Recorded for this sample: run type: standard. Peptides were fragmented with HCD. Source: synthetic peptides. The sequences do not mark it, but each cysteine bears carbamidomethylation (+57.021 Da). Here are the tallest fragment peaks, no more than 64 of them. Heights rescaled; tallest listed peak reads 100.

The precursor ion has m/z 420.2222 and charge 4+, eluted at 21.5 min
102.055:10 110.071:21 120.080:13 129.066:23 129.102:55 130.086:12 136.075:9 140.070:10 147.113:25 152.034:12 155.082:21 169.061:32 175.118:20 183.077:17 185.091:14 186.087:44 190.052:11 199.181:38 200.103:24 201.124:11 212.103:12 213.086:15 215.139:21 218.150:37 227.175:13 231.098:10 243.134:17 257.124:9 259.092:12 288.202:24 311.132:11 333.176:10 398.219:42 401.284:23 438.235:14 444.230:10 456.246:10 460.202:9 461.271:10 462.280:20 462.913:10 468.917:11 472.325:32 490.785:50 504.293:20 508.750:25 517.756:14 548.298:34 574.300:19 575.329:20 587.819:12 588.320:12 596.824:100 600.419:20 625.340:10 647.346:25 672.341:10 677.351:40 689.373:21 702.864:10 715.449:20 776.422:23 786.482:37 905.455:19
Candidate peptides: {"GQAQTPDGHADKALLR": 0.99}
Calculated monoisotopic mass: 1676.8594 Da
Explained intensity: 50%
Backbone bonds with an ion: 13 of 15
Observed mass: 1676.860 Da
Peak annotations: 110.071 (immonium H); 169.061 (b2-17); 175.118 (y1); 185.091 (int PD-28); 186.087 (b2); 199.181 (int LL-28); 200.103 (int QA); 213.086 (int PD); 227.175 (int LL); 257.124 (b3); 288.202 (y2); 398.219 (y11(3+)); 401.284 (y3); 472.325 (y4); 490.785 (y9(2+)); 548.298 (y10(2+)); 587.819 (y11-18(2+)); 588.320 (y11-18(2+)+i); 596.824 (y11(2+)); 600.419 (y5); 647.346 (y12(2+)); 702.864 (y13-17(2+)); 715.449 (y6); 786.482 (y7)